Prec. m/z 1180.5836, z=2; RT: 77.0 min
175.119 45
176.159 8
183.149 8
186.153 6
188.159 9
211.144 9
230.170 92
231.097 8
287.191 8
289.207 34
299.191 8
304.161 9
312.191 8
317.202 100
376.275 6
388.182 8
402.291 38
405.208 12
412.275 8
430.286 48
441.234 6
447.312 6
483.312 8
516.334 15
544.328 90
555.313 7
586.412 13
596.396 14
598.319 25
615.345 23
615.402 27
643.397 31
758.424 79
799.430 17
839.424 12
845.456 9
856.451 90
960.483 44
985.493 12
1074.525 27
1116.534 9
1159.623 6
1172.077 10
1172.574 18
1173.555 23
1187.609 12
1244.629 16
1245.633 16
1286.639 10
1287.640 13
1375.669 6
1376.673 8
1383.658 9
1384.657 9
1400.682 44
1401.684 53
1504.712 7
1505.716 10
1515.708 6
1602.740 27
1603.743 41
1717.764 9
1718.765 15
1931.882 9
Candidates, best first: {"(tmt)-SINVDSDNLGMEGPSPLTER": 0.99}
Modifications: a TMT 6/10/11-plex tag on the N-terminus
Mass error: -0.1 ppm
Intensity explained: 92%
Cleavages seen: 17 of 19
Order not shown by the fragments: P14-S15, P16-L17
Ion assignments:
175.119 y1
183.149 internal-PL-CO
211.144 internal-PL
230.170 tag ion
231.097 internal-TE
289.207 a1
304.161 y2
312.191 internal-PLT
317.202 b1
388.182 y3-NH3
402.291 a2
405.208 y3
412.275 b2-H2O
430.286 b2
441.234 internal-PLTE
516.334 a3
544.328 b3
598.319 y5-NH3
615.345 y5
615.402 a4
643.397 b4
758.424 b5
799.430 y7
839.424 y8-NH3
845.456 b6
856.451 y8
960.483 b7
985.493 y9
1074.525 b8
1116.534 y10
1172.077 precursor-NH3++
1172.574 precursor-NH3++ isotope
1173.555 y11
1187.609 b9
1244.629 b10
1245.633 b10 isotope
1286.639 y12
1287.640 y12 isotope
1375.669 b11
1376.673 b11 isotope
1383.658 y13-NH3
1384.657 y13-NH3 isotope
1400.682 y13
1401.684 y13 isotope
1504.712 b12
1505.716 b12 isotope
1515.708 y14
1602.740 y15
1603.743 y15 isotope
1717.764 y16
1718.765 y16 isotope

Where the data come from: Taxon: Drosophila melanogaster. The sample: run type: fraction series; strain: w1118; material: thorax (skeletal muscle), male; mixed conditions: age 1 week and 8 weeks; fraction: 7. Protein digestion was performed with trypsin. Acquired on Orbitrap Fusion with HCD.